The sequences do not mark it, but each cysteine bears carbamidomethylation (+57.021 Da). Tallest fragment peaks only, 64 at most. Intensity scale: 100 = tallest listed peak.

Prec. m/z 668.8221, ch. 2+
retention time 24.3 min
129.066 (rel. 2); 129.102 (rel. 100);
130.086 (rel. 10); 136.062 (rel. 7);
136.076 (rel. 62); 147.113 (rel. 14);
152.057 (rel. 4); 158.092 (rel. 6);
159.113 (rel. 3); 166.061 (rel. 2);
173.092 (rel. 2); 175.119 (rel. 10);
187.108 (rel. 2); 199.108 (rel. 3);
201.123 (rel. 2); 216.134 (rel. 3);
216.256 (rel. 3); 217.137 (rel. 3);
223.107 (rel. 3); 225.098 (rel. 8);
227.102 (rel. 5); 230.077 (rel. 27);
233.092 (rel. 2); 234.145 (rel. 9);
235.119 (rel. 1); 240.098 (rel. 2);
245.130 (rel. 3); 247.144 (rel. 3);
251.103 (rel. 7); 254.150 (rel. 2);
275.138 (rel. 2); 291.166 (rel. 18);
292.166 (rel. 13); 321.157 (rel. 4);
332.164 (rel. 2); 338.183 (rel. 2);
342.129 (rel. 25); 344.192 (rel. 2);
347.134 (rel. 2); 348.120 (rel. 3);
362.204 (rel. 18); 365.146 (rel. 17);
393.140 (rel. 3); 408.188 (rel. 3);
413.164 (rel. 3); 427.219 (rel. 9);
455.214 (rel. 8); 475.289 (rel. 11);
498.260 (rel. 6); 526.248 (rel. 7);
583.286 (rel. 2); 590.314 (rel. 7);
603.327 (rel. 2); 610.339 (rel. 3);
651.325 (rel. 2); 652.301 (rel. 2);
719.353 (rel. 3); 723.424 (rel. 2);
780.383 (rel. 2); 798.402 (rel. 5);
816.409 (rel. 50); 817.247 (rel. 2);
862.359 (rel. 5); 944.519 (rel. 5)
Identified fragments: y1 +K at 147.113, y2 +S at 234.145, y3 +G at 291.166, y4 +A at 362.204, y5 +I at 475.289, y6 +D at 590.314, y7 +E at 719.353, y8 +P at 816.409, b3 +GGD at 230.077, b4 +Y at 393.140, b8 at 862.359, y1-H2O at 129.102, y1-NH3 at 130.086, y2-H2O at 216.134, y4-H2O at 344.192, y8-H2O at 798.402, a4 at 365.146, int. AG at 129.066, int. PE-CO at 199.108, int. PE at 227.102, int. YK at 292.166, int. PED at 342.129, int. PEDI at 455.214, int. PEDIA at 526.248, imm. Y at 136.076
Sequence: GGDYKPEDIAGSK
Match confidence: very strong, 99%
PTMs: none
Cleavages seen: 10 of 12
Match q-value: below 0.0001
Protein: Bifunctional protein HldE (hldE, B4EW46)
Residues: 432-444
Protein's organism: Proteus mirabilis
Neutral mass: 1335.630 Da
Order not fixed by the main ion series: G1-D3

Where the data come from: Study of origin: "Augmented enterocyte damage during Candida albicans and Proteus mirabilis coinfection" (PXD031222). Species in the dataset: Candida albicans and Proteus mirabilis HI4320. Sample details: strain: HI4320; medium: KBM cell culture medium; treatment: none (unconditioned medium); time: 5 h. Proteolytic enzyme: trypsin. The instrument in this experiment was Q Exactive HF.